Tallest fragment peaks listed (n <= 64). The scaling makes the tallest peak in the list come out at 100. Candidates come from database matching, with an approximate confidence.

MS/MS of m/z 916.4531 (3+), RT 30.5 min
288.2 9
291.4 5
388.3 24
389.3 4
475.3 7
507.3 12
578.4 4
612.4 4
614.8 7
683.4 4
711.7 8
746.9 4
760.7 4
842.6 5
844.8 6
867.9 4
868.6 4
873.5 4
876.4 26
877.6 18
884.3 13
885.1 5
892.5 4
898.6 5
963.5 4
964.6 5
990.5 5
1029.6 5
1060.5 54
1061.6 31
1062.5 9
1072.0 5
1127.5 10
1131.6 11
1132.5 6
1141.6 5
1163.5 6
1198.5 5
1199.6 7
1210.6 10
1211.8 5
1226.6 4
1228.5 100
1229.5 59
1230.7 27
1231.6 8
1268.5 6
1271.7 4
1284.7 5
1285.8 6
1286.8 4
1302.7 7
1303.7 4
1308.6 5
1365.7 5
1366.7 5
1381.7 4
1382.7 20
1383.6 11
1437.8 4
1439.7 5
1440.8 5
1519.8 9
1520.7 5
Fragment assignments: y2 = 388.3; y2 M+1 = 389.3; y3 = 475.3; b3-98 = 507.3; b4-98 = 578.4; y11(2+) = 614.8; y7 = 876.4; b7-98 = 892.5; y8 = 963.5; b18-98(2+) = 964.6; b7 = 990.5; b8-98 = 1029.6; y9 = 1060.5; y9 M+1 = 1061.6; y20(2+) = 1072.0; b8 = 1127.5; y10 = 1131.6; y10 M+1 = 1132.5; b9 = 1198.5; y11-18 = 1210.6; y11 = 1228.5; y11 M+1 = 1229.5; b11-98 = 1284.7; y12 = 1365.7; y12 M+1 = 1366.7; b11 = 1382.7; b11 M+1 = 1383.6; b12 = 1519.8; b12 M+1 = 1520.7
Peptide candidates:
* (+144.10)-RHS(+79.97)ASNLHALAHPAPSPGSC(+57.02)SPK(+144.10) | 75%
* (+144.10)-RHSAS(+79.97)NLHALAHPAPSPGSC(+57.02)SPK(+144.10) | 25%
Protein: mRNA decay activator protein ZFP36L2 (ZFP36L2, P47974)

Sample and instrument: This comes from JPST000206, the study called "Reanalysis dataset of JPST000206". The sample was obtained from Homo sapiens. Conditions of this sample: strain: HCT116; material: cells; extract: IMAC phosphopeptide enrichment; itraq mix: metastatic clone (116, 117) and non-metastatic parent clone (114, 115). Peptides were generated by digestion with trypsin. Mass spectrometer used: LTQ Orbitrap Velos. Low-resolution MS/MS; allow 0.5 m/z on fragment masses.